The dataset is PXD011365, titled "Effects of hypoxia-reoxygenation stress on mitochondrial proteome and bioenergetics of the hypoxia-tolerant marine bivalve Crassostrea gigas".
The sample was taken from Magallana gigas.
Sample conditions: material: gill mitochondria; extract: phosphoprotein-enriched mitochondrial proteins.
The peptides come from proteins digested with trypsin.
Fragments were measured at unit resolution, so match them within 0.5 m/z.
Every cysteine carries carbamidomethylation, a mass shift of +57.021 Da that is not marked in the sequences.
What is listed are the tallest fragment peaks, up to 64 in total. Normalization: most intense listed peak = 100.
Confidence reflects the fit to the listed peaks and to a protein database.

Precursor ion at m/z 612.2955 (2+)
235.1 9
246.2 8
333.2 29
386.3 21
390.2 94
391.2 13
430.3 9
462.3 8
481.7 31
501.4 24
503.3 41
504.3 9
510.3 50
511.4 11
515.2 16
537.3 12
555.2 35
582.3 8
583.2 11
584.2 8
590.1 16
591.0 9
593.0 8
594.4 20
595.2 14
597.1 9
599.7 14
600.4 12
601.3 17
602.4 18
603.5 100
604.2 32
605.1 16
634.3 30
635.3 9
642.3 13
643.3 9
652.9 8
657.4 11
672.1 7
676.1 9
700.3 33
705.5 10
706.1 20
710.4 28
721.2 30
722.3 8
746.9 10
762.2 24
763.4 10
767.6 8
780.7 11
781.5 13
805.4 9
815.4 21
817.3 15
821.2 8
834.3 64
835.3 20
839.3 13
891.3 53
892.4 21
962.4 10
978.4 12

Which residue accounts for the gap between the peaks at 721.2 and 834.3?
Here the gap is 113.1, a match for leucine or isoleucine (L/I) with its residue mass of 113.1.

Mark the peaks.
246.2 y2 | 390.2 y4 | 503.3 y5 | 634.3 y6 | 762.2 y7 | 891.3 y8 | 510.3 y9++ | 462.3 b4 | 590.1 b5 | 721.2 b6 | 834.3 b7 | 978.4 b9 | 817.3 b7-NH3 | 333.2 y3 or b3 | 603.5 p-H2O++ | 391.2 y4 iso1 | 504.3 y5 iso1 | 635.3 y6 iso1 | 722.3 b6 iso1 | 763.4 y7 iso1 | 835.3 b7 iso1 | 892.4 y8 iso1

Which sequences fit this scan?
GFQEQMIGSAR
Certainty: secure
Runners-up: nothing close

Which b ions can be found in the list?
b4, b5, b6, b7 and b9.

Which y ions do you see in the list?
y2, y4, y5, y6, y7, y8 and y9.